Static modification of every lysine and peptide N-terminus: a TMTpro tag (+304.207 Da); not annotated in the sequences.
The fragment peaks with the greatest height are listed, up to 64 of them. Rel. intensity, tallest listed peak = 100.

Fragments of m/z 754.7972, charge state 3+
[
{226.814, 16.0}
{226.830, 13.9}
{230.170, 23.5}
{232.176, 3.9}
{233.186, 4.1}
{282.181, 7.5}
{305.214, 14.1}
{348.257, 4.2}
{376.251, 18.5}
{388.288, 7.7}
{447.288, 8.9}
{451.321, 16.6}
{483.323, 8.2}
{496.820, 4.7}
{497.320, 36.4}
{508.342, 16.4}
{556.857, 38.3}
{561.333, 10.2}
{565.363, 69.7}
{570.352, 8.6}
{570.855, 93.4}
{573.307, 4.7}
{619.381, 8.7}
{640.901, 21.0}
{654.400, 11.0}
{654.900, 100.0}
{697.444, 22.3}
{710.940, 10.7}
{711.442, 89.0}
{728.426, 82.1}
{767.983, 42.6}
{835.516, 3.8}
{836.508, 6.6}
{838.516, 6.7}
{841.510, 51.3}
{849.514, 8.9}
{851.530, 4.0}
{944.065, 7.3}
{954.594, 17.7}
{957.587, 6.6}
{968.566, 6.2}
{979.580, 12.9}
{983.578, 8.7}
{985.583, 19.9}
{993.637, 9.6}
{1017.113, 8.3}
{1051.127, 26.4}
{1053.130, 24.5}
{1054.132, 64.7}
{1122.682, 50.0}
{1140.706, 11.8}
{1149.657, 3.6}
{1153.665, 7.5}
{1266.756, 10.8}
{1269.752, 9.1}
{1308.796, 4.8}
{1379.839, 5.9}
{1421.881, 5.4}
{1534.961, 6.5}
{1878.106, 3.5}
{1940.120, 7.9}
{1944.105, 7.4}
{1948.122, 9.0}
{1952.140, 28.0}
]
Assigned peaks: 654.90 b7^2; 570.86 b5^2; 711.44 b8^2; 728.43 y4; 565.36 y3; 841.51 y5; 1122.68 y8; 767.98 b9^2; 497.32 b4^2; 376.25 b1; 954.59 y6; 451.32 y1; 508.34 y2; 305.21 tag ion; 1140.71 b5; 561.33 b3; 993.64 b4; 1269.75 y9; 849.51 b10^2; 447.29 b2; 619.38 b6^2; 282.18 int PAI; 944.07 y12^2; 1534.96 b9; 1421.88 b8; 1308.80 b7; 348.26 a1; 851.53 y10^2
Proposed sequence: AANKFPAIIYGGK
How sure: 0.99
Chemical formula: C88[13C]21H175N19[15N]6O25 | Calculated monoisotopic mass: 2261.3718 Da | Mass error: -0.9 ppm | Intensity explained: 63% | Backbone bonds with an ion: 12 of 12 | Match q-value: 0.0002 | Measured neutral mass: 2261.370 Da

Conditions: The digestion used trypsin. MS used: Orbitrap Fusion Lumos.